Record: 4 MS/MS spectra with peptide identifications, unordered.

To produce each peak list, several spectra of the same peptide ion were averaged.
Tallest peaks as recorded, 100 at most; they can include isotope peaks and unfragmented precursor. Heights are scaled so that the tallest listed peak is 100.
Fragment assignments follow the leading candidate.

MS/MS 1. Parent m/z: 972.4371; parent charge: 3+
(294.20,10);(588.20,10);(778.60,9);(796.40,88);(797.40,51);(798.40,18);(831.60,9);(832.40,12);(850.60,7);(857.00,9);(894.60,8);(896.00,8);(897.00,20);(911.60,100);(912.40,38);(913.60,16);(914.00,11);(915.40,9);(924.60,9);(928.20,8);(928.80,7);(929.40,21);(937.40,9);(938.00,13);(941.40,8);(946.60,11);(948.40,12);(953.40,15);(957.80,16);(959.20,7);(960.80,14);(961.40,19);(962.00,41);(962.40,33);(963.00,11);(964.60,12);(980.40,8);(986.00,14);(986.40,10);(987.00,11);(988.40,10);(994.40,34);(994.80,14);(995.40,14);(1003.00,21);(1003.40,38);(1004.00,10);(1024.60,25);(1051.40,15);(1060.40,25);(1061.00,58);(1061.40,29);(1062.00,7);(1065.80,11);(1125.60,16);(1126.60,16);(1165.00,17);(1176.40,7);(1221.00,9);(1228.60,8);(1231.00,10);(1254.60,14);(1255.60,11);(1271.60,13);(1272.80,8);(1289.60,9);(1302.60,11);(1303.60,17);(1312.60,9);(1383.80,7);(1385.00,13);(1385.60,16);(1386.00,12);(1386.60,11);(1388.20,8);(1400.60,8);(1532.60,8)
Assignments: 294.20 [y2]; 588.20 [b5]; 796.40 [y6]; 797.40 [y6 isotope]; 831.60 [b15++]; 911.60 [y7]; 912.40 [y7 isotope]; 941.40 [b8]; 946.60 [b17++]; 1003.40 [b18++]; 1024.60 [y8]; 1060.40 [b19++]; 1125.60 [y9]; 1126.60 [b10]; 1228.60 [y21++]; 1254.60 [y10]; 1255.60 [y10 isotope]; 1271.60 [b11-H2O]; 1289.60 [b11]; 1302.60 [b23-H2O++]; 1383.80 [y11]; 1400.60 [b13-NH3]; 1532.60 [b14]
Leading candidate: ETNDKPQQNAYGADEETLDPNQYFK - firm, 99%
Explained intensity: 41%

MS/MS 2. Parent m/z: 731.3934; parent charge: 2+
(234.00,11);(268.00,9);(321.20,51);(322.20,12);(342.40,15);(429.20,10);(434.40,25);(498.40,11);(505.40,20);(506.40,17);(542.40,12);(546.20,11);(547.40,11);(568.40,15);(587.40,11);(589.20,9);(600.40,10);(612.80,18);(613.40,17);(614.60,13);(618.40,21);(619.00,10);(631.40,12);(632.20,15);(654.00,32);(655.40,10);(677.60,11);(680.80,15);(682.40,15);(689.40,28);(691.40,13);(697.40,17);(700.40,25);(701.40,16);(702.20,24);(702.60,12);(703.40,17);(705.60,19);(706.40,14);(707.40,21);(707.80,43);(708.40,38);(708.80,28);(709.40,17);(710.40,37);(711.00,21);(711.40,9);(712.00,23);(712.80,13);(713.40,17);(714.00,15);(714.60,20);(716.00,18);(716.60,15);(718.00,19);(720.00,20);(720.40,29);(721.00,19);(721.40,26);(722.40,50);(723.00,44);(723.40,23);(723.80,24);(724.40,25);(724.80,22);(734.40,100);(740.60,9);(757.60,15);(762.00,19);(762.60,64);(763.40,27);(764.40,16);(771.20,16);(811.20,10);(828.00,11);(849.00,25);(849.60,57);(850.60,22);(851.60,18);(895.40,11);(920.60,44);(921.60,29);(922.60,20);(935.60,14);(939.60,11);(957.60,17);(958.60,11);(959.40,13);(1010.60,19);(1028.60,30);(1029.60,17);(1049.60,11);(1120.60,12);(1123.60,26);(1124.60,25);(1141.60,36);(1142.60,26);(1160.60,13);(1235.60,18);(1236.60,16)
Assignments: 321.20 [y3]; 342.40 [b3]; 434.40 [y4]; 505.40 [y5]; 542.40 [b5]; 613.40 [b6]; 618.40 [y6]; 682.40 [b7-H2O]; 700.40 [b7]; 705.60 [y7]; 722.40 [precursor-H2O++]; 762.60 [y8]; 763.40 [y8 isotope]; 849.60 [y9]; 850.60 [y9 isotope]; 920.60 [y10]; 921.60 [y10 isotope]; 939.60 [b10-H2O]; 957.60 [b10]; 958.60 [b10 isotope]; 1010.60 [b11-H2O]; 1028.60 [b11]; 1029.60 [b11 isotope]; 1049.60 [y11]; 1120.60 [y12]; 1123.60 [b12-H2O]; 1141.60 [b12]; 1142.60 [b12 isotope]; 1235.60 [y13]; 1236.60 [y13 isotope]
Leading candidate: LLDAEASGSLAISSK - firm, 99%
Explained intensity: 36%

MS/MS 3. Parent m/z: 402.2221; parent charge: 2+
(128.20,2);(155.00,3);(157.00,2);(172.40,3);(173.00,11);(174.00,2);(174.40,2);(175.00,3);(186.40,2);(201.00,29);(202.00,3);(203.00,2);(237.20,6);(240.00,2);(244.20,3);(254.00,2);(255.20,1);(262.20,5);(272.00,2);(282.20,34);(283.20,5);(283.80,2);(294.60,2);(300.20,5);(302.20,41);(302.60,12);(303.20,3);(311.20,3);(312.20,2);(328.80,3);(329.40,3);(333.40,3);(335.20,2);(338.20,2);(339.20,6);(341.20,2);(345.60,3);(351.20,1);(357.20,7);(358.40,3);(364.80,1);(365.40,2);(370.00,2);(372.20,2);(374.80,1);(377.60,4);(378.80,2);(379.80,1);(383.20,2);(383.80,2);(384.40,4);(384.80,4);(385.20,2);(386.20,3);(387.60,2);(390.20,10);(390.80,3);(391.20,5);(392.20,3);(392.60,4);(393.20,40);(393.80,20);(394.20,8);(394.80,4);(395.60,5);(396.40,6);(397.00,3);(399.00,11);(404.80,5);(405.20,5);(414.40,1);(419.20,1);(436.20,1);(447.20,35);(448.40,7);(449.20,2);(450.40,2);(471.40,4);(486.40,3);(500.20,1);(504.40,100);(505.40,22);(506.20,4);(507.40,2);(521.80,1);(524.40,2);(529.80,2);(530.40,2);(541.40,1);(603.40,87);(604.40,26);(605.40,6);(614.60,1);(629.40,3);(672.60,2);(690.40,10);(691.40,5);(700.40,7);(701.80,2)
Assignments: 173.00 [a2]; 175.00 [y1]; 201.00 [b2]; 262.20 [y2]; 282.20 [b3-H2O]; 300.20 [b3]; 302.20 [y7++]; 339.20 [b4-H2O]; 357.20 [b4]; 390.20 [y4]; 393.20 [precursor-H2O++]; 447.20 [y5]; 448.40 [y5 isotope]; 504.40 [y6]; 505.40 [y6 isotope]; 603.40 [y7]; 604.40 [y7 isotope]; 629.40 [b8]; 690.40 [y8]; 691.40 [y8 isotope]
Leading candidate: LSVGGGASR - firm, 99%
Explained intensity: 66%

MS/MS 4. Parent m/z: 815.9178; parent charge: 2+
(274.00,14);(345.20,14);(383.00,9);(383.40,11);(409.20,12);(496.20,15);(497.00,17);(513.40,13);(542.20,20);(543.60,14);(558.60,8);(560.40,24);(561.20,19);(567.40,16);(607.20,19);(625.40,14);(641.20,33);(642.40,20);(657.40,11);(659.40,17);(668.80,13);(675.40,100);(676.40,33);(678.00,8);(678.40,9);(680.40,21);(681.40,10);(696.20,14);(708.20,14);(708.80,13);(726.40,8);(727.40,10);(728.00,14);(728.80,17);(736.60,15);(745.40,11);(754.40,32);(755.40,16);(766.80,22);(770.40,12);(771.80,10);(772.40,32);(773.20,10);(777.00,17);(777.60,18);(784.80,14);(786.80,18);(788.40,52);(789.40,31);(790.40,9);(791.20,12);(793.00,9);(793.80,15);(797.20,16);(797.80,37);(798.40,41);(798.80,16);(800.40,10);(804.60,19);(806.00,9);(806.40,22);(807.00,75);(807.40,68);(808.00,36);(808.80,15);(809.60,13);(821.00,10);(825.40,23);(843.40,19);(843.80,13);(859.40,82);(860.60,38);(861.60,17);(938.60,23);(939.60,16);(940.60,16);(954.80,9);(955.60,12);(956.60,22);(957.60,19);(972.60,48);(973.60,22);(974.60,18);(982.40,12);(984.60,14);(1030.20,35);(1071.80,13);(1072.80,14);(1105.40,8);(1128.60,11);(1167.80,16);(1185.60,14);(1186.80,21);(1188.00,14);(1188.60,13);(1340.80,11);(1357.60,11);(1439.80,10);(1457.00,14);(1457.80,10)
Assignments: 345.20 [y3]; 542.20 [b5-H2O]; 560.40 [y5 or b5]; 641.20 [b6-H2O]; 657.40 [y6-H2O]; 659.40 [b6]; 675.40 [y6]; 676.40 [y6 isotope]; 754.40 [b7-H2O]; 755.40 [b7-H2O isotope]; 772.40 [b7]; 788.40 [y7]; 789.40 [y7 isotope]; 807.00 [precursor-H2O++]; 825.40 [b8-H2O]; 843.40 [b8]; 859.40 [y8]; 860.60 [y8 isotope]; 938.60 [b9-H2O]; 939.60 [b9-H2O isotope]; 955.60 [y9-NH3]; 956.60 [b9]; 972.60 [y9]; 973.60 [y9 isotope]; 1071.80 [y10]; 1185.60 [b11]; 1186.80 [y11]; 1188.00 [y11 isotope]; 1357.60 [b13]; 1439.80 [b14-NH3]
Leading candidate: EESVDVLAIDNTAVR - firm, 99%
Explained intensity: 44%

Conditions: Source species: Danio rerio. Spectra were acquired by CID fragmentation. The fragment scans are low resolution (about ±0.5 m/z).